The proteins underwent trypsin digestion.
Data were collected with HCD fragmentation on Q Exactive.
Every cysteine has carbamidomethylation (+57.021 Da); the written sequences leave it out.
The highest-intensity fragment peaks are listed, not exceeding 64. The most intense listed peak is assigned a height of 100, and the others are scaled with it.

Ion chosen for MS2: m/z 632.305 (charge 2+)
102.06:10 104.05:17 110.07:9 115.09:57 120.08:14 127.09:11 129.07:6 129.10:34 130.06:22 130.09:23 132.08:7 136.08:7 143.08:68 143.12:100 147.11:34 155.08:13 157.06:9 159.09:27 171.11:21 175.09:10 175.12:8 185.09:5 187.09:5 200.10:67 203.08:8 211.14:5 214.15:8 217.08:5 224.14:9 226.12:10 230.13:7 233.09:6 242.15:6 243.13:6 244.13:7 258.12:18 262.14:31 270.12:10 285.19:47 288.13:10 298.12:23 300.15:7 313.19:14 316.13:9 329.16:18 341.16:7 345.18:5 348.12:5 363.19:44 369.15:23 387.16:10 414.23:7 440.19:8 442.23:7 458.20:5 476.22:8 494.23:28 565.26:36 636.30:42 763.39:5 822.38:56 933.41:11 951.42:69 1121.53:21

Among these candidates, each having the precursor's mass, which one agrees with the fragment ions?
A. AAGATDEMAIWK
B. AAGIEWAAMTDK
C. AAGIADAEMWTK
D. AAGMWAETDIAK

B

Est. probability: 99%
Fragment ions: imm E 102.06, imm M 104.05, a2 115.09, internal AG 129.07, y1-H2O 129.10, y1-NH3 130.09, b2 143.08, internal GI-CO 143.12, y1 147.11, imm W 159.09, internal GI 171.11, internal AM-CO 175.09, b3 200.10, internal AM 203.08, internal TD 217.08, internal WA-CO 230.13, internal MT 233.09, internal AGI 242.15, internal IE 243.13, y2-H2O 244.13, internal WA 258.12, y2 262.14, a4 285.19, internal EW-CO 288.13, internal EW-H2O 298.12, internal GIE 300.15, b4 313.19, internal EW 316.13, internal WAA 329.16, y3-H2O 345.18, internal MTD 348.12, y3 363.19, internal EWA-H2O 369.15, internal EWA 387.16, a5 414.23, b5 442.23, internal EWAA 458.20, y8(2+) 476.22, y4 494.23, y5 565.26, y6 636.30, y7 822.38, y8-H2O 933.41, y8 951.42, y10 1121.53